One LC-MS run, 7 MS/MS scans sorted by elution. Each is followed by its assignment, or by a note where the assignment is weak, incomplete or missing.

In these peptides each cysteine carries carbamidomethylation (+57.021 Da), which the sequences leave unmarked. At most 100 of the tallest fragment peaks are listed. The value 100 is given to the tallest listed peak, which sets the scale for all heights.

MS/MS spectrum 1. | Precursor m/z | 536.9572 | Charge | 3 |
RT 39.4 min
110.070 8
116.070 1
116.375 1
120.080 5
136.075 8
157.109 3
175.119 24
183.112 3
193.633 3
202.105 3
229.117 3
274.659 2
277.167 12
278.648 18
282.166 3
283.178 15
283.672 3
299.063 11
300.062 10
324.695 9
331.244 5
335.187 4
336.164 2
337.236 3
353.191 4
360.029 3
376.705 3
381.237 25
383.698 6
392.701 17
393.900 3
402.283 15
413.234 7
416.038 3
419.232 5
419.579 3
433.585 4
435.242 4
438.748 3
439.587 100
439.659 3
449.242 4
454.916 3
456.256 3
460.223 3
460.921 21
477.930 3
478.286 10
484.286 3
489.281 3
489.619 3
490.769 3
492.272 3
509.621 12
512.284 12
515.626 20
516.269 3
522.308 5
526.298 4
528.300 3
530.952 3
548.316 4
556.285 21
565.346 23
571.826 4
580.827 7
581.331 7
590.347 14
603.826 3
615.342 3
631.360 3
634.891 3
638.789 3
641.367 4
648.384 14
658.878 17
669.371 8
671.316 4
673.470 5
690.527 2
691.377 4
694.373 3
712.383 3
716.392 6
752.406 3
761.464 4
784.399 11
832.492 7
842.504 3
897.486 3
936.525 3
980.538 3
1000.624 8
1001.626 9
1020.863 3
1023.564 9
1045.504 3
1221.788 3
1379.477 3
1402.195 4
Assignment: LDHK[+28.0313]FDLM[+15.9949]YAK[+28.0313]R (confidence 0.85)
Precursor error: +0.2 ppm; Intensity explained: 42%; Observed mass: 1607.850 Da
Annotation:
y1 175.119
y2 331.244
y3 402.283
y4 565.346
y4 2+ 283.178
y5 712.383
y6 2+ 413.234
y10 3+ 460.921
b2 229.117
b4 522.308
b5 669.371
b5 2+ 335.187
b6 784.399
b6 2+ 392.701
b7 897.486
b7 2+ 449.242
y1-H2O 157.109
y4-NH3 548.316
y4-NH3 2+ 274.659
y5-CH4SO 648.384
y6-CH4SO 761.464
y6-CH4SO 2+ 381.237
y8-CH4SO 1023.564
b6-H2O 2+ 383.698
p-CH4SO 3+ 515.626
p-H2O 3+ 530.952
internal K[+28.0313]FD 419.232
internal DHK[+28.0313]F 556.285
imm(H) 110.070
imm(F) 120.080
imm(Y) 136.075

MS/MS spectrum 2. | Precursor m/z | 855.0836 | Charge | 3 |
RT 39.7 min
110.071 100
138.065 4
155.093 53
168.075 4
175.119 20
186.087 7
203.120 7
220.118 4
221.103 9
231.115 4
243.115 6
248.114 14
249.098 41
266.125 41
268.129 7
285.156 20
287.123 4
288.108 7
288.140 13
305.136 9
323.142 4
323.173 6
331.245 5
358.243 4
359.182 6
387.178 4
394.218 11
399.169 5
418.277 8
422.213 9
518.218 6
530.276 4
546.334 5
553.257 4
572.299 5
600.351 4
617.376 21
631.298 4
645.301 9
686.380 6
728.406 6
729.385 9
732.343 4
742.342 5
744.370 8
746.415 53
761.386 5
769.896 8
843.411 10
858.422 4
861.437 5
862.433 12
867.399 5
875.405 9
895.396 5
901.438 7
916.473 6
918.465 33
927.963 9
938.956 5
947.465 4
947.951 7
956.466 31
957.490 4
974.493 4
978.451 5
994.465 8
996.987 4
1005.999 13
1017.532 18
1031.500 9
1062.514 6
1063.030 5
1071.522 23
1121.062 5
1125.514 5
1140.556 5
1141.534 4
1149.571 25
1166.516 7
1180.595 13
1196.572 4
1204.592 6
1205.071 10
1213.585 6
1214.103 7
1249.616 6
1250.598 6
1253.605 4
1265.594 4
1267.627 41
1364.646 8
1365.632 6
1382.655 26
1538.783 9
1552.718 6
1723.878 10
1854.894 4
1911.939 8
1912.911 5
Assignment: HQGVMVGMGQK[+28.0313]DSYVGDEAQSK[+28.0313]R (confidence 0.90)
Precursor error: -1.1 ppm; Intensity explained: 74%; Observed mass: 2562.229 Da
Annotation:
y1 175.119
y2 331.245
y3 418.277
y4 546.334
y5 617.376
y6 746.415
y7 861.437
y8 918.465
y9 1017.532
y10 1180.595
y11 1267.627
y12 1382.655
y13 1538.783
y13 2+ 769.896
y15 1723.878
y15 2+ 862.433
y16 1854.894
y16 2+ 927.963
y17 1911.939
y17 2+ 956.466
y18 2+ 1005.999
y19 2+ 1071.522
y20 2+ 1121.062
y21 2+ 1149.571
y22 2+ 1213.585
b2 266.125
b3 323.142
b4 422.213
b5 553.257
y5-NH3 600.351
y6-H2O 728.406
y6-NH3 729.385
y8-NH3 901.438
y11-H2O 1249.616
y11-NH3 1250.598
y12-H2O 1364.646
y13-NH3 2+ 761.386
y17-H2O 2+ 947.465
y17-NH3 2+ 947.951
y18-H2O 2+ 996.987
y19-H2O 2+ 1062.514
y21-H2O 2+ 1140.556
y22-H2O 2+ 1204.592
y22-NH3 2+ 1205.071
b2-H2O 248.114
b2-NH3 249.098
b3-H2O 305.136
b5-H2O 2+ 268.129
b13-H2O 1365.632
a4 394.218
internal QG 186.087
internal VM-CO 203.120
internal VM 231.115
internal QGV 285.156
internal GVM 288.140
imm(H) 110.071

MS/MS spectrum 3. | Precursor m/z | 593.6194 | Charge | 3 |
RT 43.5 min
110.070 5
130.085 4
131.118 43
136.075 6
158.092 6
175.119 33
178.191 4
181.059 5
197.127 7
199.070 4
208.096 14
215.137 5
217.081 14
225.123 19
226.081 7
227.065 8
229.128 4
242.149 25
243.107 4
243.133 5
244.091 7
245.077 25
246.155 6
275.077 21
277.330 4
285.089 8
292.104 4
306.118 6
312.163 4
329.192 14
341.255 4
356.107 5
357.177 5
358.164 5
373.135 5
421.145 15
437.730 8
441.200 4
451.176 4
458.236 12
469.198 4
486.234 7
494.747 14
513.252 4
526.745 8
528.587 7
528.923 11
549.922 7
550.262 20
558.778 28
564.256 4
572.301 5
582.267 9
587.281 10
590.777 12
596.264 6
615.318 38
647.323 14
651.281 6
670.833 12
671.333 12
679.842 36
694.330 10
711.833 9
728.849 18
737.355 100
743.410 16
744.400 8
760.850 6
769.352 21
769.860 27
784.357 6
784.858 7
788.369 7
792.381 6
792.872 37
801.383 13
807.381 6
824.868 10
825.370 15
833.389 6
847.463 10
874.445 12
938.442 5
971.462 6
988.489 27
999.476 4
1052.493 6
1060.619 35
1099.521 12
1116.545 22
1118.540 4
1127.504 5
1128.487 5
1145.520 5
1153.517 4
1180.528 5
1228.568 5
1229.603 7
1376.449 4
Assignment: LQDEIQNM[+15.9949]K[+14.0157]E[+14.0157]EMAR (confidence 0.35); else LQDEIQNM[+15.9949]K[+14.0157]EE[+14.0157]MAR (confidence 0.35); else LQDEIQNM[+15.9949]KE[+14.0157]E[+14.0157]MAR (confidence 0.15); else LQDEIQNMKE[+14.0157]E[+14.0157]M[+15.9949]AR (confidence 0.05)
Taxon: Mus musculus; Observed mass: 1777.836 Da
Annotation (top candidate):
y1 175.119
y2 246.155
y7 938.442
y8 1052.493
y8 2+ 526.745
y9 1180.528
y9 2+ 590.777
y10 2+ 647.323
y11 2+ 711.833
y12 2+ 769.352
y13 2+ 833.389
b2 242.149
b3 357.177
y1-NH3 158.092
y2-NH3 229.128
y7-CH4SO 874.445
y8-CH4SO 988.489
y8-CH4SO 2+ 494.747
y9-CH4SO 1116.545
y9-CH4SO 2+ 558.778
y10-CH4SO 2+ 615.318
y11-CH4SO 2+ 679.842
y12-CH4SO 2+ 737.355
y12-NH3 2+ 760.850
y13-CH4SO 2+ 801.383
y13-NH3 2+ 824.868
b2-NH3 225.123
b4-NH3 469.198
b5-NH3 582.267
y12 2+ 13C 769.860
y13-NH3 2+ 13C 825.370

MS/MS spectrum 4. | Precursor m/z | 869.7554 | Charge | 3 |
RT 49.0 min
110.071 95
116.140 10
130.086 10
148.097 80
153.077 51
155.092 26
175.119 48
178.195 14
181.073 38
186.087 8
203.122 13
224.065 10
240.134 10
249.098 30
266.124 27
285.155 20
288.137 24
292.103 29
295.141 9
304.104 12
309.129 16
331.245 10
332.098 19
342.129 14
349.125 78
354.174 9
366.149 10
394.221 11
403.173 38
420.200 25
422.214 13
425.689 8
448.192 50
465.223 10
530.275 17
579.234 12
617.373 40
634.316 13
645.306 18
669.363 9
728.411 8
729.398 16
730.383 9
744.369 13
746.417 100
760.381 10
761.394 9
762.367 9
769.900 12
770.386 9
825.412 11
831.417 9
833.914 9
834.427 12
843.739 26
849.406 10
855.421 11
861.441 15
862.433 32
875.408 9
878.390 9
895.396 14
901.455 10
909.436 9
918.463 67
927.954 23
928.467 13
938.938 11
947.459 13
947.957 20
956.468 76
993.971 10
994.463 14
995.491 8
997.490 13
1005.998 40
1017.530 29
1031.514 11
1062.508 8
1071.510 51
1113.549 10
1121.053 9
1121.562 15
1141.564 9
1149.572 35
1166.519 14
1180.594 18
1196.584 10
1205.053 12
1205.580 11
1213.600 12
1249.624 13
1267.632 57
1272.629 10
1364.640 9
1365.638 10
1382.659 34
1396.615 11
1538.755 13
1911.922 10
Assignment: [+28.0313]-HQGVM[+15.9949]VGMGQK[+28.0313]DSYVGDEAQSK[+28.0313]R (confidence 0.90)
Precursor error: -5.3 ppm; Intensity explained: 43%; Observed mass: 2606.244 Da
Annotation:
y1 175.119
y2 331.245
y5 617.373
y6 746.417
y7 861.441
y8 918.463
y9 1017.530
y10 1180.594
y11 1267.632
y11 2+ 634.316
y12 1382.659
y13 2+ 769.900
y14 2+ 833.914
y15 2+ 862.433
y16 2+ 927.954
y17 1911.922
y17 2+ 956.468
y18 2+ 1005.998
y6-H2O 728.411
y7-H2O 2+ 422.214
y11-H2O 1249.624
y12-H2O 1364.640
y12-NH3 1365.638
y14-NH3 2+ 825.412
y17-H2O 2+ 947.459
y17-NH3 2+ 947.957
y18-NH3 2+ 997.490
internal QG 186.087
internal QGV 285.155
internal VGM 288.137
imm(H) 110.071

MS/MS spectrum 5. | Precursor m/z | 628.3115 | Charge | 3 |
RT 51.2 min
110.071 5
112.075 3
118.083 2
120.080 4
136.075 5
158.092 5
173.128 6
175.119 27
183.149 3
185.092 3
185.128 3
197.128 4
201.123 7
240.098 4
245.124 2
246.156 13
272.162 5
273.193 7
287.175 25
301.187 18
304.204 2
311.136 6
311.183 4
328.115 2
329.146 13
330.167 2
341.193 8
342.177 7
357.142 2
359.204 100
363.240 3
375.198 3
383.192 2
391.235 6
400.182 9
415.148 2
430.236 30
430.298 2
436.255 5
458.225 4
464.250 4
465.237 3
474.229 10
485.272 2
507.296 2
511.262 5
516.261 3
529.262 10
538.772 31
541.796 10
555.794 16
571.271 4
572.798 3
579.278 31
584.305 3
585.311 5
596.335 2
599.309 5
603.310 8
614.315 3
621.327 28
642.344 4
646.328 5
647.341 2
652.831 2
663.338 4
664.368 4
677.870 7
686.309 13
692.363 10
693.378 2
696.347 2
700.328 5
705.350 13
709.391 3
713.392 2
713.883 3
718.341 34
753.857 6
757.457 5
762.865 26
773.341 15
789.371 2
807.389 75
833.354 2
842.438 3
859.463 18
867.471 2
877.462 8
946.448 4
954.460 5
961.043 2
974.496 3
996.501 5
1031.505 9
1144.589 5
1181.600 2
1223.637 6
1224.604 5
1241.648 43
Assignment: SGK[+28.0313]YDLDFK[+28.0313]SPDDPSR (confidence 0.85)
Precursor error: +1.0 ppm; Intensity explained: 52%; Taxon: Mus musculus; Observed mass: 1881.913 Da
Annotation:
y1 175.119
y3 359.204
y4 474.229
y6 686.309
y7 773.341
y8 2+ 465.237
y9 2+ 538.772
y11 2+ 652.831
b3 301.187
b4 464.250
b5 579.278
b6 692.363
b7 807.389
b8 954.460
b9 2+ 555.794
b10 2+ 599.309
b12 2+ 705.350
b13 2+ 762.865
y1-NH3 158.092
y2-NH3 245.124
y3-H2O 341.193
y3-NH3 342.177
b7-H2O 789.371
b12-H2O 2+ 696.347
b13-H2O 2+ 753.857
a3 273.193
a4 436.255
a6 664.368
internal SP 185.092
internal FK[+28.0313] 304.204
internal PDD 328.115
internal FK[+28.0313]S 391.235
internal SPDD 415.148
imm(F) 120.080
imm(Y) 136.075

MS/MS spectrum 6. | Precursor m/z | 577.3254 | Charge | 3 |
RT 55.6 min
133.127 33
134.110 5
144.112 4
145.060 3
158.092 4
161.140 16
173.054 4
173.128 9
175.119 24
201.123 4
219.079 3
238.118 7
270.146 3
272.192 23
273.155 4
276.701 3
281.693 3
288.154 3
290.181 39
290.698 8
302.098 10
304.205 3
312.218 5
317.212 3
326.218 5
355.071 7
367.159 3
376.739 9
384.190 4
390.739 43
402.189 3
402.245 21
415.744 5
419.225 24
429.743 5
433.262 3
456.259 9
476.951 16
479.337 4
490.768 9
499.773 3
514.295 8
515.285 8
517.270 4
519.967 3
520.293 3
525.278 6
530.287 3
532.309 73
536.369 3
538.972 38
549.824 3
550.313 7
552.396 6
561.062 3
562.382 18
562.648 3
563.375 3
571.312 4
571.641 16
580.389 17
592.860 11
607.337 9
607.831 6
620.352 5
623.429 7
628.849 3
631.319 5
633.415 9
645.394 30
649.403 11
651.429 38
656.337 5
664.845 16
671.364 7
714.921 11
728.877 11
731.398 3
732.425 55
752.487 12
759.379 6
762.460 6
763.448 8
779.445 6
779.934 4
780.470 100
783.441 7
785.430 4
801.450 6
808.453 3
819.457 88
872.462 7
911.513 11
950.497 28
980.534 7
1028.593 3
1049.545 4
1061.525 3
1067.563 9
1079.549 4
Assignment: [+28.0313]-SGEMIK[+28.0313]K[+28.0313]IQNDAGVR (confidence 0.40)
Observed mass: 1728.954 Da
Annotation:
y1 175.119
y4 402.245
y5 517.270
y6 631.319
y7 759.379
y8 872.462
y9 1028.593
y10 2+ 592.860
y11 2+ 649.403
y12 2+ 714.921
y12 3+ 476.951
y13 2+ 779.445
y13 3+ 519.967
y14 3+ 538.972
y1-NH3 158.092
p-NH3 3+ 571.641

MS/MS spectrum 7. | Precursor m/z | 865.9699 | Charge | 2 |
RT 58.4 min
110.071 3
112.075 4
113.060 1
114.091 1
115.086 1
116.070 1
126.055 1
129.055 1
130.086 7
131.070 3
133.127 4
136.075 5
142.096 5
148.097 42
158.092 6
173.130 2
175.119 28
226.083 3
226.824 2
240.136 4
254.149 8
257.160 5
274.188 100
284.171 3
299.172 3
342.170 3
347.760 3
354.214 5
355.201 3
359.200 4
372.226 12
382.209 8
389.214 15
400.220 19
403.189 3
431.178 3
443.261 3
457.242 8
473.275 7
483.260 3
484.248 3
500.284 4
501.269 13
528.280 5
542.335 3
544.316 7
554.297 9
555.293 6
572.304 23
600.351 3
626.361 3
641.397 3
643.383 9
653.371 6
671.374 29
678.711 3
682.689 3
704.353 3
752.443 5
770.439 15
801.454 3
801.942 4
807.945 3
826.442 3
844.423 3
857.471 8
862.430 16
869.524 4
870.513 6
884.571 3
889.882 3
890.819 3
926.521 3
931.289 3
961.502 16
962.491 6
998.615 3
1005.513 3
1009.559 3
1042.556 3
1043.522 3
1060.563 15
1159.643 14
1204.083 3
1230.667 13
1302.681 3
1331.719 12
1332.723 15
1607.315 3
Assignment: ENK[+28.0313]TAVVVGTVTDDVR (confidence 0.90)
Precursor error: +2.4 ppm; Intensity explained: 65%; Taxon: Mus musculus; Observed mass: 1729.925 Da
Annotation:
y1 175.119
y2 274.188
y3 389.214
y6 704.353
y8 862.430
y9 961.502
y10 1060.563
y11 1159.643
y12 1230.667
y13 1331.719
y15 2+ 801.454
b3 400.220
b4 501.269
b5 572.304
b6 671.374
b7 770.439
b8 869.524
b9 926.521
y1-NH3 158.092
y2-NH3 257.160
y8-H2O 844.423
y10-H2O 1042.556
y10-NH3 1043.522
b2-H2O 226.083
b3-H2O 382.209
b4-H2O 483.260
b4-NH3 484.248
b5-H2O 554.297
b6-H2O 653.371
b7-H2O 752.443
b10-H2O 1009.559
a3 372.226
a4 473.275
internal VTDD 431.178
internal NK[+28.0313]TA 443.261
y13 13C 1332.723

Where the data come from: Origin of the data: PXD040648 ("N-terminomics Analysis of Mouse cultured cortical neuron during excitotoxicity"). The sample analysed here came from Mus musculus. The study asks which neuronal proteins are proteolytically processed during glutamate-induced excitotoxicity, using N-terminomics (TAILS) on cultured mouse cortical neurons. Untreated neurons and neurons treated with 100 µM glutamate, with or without 20 µM calpeptin, for 30 or 240 min were differentially dimethyl-labelled and combined 1:1, in three biological replicates. These runs appear to be fractions of a calpeptin plus glutamate, 240 min, replicate 3 mix. Enzyme: trypsin. Spectra were recorded on LTQ Orbitrap using HCD fragmentation.